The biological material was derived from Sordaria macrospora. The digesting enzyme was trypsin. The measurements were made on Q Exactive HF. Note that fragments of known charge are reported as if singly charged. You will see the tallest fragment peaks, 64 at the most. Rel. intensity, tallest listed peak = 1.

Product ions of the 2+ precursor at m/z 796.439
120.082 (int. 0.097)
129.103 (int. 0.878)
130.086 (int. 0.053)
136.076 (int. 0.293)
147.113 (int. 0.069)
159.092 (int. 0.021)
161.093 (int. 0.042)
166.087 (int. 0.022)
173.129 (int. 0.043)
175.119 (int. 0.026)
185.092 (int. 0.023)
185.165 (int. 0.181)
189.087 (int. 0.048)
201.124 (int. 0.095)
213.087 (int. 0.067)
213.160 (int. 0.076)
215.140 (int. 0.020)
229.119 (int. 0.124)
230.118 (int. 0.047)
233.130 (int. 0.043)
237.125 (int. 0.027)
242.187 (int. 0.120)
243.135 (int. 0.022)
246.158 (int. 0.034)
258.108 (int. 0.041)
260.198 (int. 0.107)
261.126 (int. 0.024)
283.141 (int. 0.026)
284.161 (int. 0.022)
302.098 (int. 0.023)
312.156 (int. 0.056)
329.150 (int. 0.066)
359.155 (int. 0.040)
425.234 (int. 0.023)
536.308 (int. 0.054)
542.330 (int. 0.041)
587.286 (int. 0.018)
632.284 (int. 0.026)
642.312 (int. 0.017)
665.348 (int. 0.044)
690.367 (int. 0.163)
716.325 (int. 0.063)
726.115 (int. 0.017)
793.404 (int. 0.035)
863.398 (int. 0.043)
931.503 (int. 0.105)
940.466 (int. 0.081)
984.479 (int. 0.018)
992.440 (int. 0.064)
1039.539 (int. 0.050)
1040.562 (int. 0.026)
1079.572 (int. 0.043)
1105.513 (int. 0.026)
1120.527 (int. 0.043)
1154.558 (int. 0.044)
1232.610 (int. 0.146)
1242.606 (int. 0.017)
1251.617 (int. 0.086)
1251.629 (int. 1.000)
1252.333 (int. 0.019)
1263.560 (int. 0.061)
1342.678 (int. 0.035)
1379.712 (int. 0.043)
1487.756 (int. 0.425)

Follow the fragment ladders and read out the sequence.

The neutral mass is 1590.863 Da for the 2+ precursor at m/z 796.439.

Take water plus a proton (19.018) as the start and read the y series from the C-terminus:
y1 147.113: +128.095 = K
y2 260.198: +113.085 = L/I
y4 536.308: +276.110 = maybe E + F; order not shown
y5 665.348: +129.040 = E
y6 793.404: +128.056 = Q
y7 940.466: +147.062 = F
y8 1039.539: +99.073 = V
y9 1154.558: +115.019 = D
y10 1251.629: +97.071 = P
y11 1379.712: +128.083 = K
Difference between MH+ and the last y ion: 212.16 = maybe L/I + V; order not shown

Together the steps give {212.16}KPDVFQE{276.110}LK, with each open stretch written as its mass. L is written for L/I.

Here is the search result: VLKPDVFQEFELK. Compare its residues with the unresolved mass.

VL accounts for the 212.16 gap (calc. 212.152).
FE accounts for the 276.110 gap (calc. 276.111).
Whole peptide: calculated 1590.866 Da, measured 1590.863.

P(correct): 99%
Ion assignments:
m/z 147.113: y_1
m/z 260.198: y_2
m/z 536.308: y_4
m/z 665.348: y_5
m/z 793.404: y_6
m/z 940.466: y_7
m/z 1039.539: y_8
m/z 1154.558: y_9
m/z 1251.629: y_10
m/z 1379.712: y_11
m/z 690.367: y_11^2+
m/z 213.160: b_2
m/z 129.103: y_1-H2O
m/z 130.086: y_1-NH3
m/z 242.187: y_2-H2O
m/z 185.165: a_2
m/z 312.156: int(PDV)
m/z 716.325: int(PDVFQE)
m/z 120.082: imm F